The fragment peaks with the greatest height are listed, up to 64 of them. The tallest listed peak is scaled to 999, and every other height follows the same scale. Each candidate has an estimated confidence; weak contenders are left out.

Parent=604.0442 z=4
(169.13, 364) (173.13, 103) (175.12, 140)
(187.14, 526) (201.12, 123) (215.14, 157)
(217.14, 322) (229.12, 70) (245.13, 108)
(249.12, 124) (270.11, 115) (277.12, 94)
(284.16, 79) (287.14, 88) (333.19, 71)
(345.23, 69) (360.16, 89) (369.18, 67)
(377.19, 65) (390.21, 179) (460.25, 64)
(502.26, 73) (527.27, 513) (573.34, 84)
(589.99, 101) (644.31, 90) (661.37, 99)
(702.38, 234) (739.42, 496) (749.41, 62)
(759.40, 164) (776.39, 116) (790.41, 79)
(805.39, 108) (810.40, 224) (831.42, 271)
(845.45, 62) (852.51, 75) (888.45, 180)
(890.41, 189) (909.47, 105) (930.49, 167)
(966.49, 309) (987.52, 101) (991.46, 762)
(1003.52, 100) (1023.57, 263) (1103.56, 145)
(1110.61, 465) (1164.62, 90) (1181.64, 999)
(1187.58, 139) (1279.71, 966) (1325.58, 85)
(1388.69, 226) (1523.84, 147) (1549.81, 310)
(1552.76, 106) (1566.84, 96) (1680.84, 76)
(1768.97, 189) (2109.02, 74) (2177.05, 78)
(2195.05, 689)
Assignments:
a2 173.13
y1 175.12
b2 201.12
y13^2 776.39
y6 810.40
y7 909.47
y8 966.49
y9 1103.56
y10-17 1187.58
y12 1388.69
y18-18 2195.05
Sequence: LSC[Carbamidomethyl]IM[Carbamidomethyl]VTYPSTHGVYEETIR [0.30]; anything else [0.70]

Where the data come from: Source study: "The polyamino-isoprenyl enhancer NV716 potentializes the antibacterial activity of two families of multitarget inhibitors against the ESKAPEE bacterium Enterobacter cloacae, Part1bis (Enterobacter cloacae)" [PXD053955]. Origin (species): Enterobacter cloacae. Conditions of this sample: strain: ATCC 23355; material: cell lysate; extract: streptavidin enrichment of click-labelled proteins. The enzyme used for digestion was trypsin. What were the spectra measured on? Q Exactive Plus. Peaks come from MaxQuant's processed lists, in which most multiply charged fragments are given as 1+.